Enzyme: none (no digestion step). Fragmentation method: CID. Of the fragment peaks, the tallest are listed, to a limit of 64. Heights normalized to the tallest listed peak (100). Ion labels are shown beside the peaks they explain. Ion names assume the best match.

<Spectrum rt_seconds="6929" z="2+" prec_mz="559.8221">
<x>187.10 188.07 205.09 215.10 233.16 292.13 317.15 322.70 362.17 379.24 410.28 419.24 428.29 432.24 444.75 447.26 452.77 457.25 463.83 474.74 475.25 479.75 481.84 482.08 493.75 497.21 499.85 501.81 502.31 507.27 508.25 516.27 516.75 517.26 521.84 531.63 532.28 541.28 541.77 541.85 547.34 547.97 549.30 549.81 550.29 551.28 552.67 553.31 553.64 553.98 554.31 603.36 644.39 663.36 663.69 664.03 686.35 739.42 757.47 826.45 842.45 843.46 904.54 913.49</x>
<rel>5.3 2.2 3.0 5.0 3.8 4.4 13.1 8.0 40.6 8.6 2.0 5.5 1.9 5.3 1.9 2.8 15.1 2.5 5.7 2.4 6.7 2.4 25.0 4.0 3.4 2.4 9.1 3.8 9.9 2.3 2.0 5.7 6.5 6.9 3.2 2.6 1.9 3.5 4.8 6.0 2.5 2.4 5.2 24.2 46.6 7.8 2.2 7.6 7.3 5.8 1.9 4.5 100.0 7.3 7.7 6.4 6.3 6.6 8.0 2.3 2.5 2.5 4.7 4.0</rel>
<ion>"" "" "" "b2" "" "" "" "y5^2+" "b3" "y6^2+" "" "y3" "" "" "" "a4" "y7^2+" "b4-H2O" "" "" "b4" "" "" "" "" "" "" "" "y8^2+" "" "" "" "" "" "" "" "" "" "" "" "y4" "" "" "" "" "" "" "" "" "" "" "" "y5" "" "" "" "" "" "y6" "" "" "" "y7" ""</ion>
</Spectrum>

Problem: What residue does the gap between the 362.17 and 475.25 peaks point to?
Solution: That is a gap of 113.08, so it matches leucine or isoleucine (L/I) (residue mass 113.08).

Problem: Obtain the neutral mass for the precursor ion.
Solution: The m/z less the proton mass (1.00728), all multiplied by 2, is 1117.630 Da.

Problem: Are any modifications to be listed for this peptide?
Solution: No modifications to list.

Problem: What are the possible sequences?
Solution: DVFIPKPFR, probability 0.99
Probably co-isolated: FQRPPISSW, charge 2, m/z 559.29; its peaks: 292.13 -> y2 | 432.24 -> b3 | 686.35 -> y6 | 739.42 -> b6 | 826.45 -> b7 | 842.45 -> y7 | 913.49 -> b8